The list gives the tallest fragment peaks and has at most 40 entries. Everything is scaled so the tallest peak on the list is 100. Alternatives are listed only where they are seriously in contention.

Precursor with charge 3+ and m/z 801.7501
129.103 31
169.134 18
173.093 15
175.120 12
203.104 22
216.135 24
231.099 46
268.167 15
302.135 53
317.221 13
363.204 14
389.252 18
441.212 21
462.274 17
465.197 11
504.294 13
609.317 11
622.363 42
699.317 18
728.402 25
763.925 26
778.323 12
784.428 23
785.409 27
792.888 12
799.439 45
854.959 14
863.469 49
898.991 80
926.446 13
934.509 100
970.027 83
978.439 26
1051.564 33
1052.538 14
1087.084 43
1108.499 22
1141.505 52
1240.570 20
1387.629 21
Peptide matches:
  TEAYAAAQAAPDVRQEKVDTLR (confidence 99%)
Share of listed intensity explained: 61% | Backbone bonds with an ion: 12 of 21 | Organism: Nitratidesulfovibrio vulgaris | Neutral mass: 2402.228 Da | Order taken from the database: T1-E2, P11-D12, V13-D19, T20-L21
Marked peaks: 934.509 y17++; 970.027 y18++; 898.991 y16++; 302.135 b3; 863.469 y15++; 231.099 b2; 799.439 y14++; 1087.084 y20++; 622.363 y10++; 1051.564 y19++; 763.925 y13++; 728.402 y12++; 203.104 a2; 389.252 y3; 854.959 y15-NH3++; 175.120 y1; 465.197 b4

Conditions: Species in the dataset: Nitratidesulfovibrio vulgaris str. Hildenborough and Methanococcus maripaludis S2. Conditions of this sample: material: whole cells; medium: CCMA medium, anaerobic, 37 °C; time: stationary phase. The protease used was trypsin. Peptides were fragmented with HCD and the spectra were recorded on Orbitrap Exploris 480.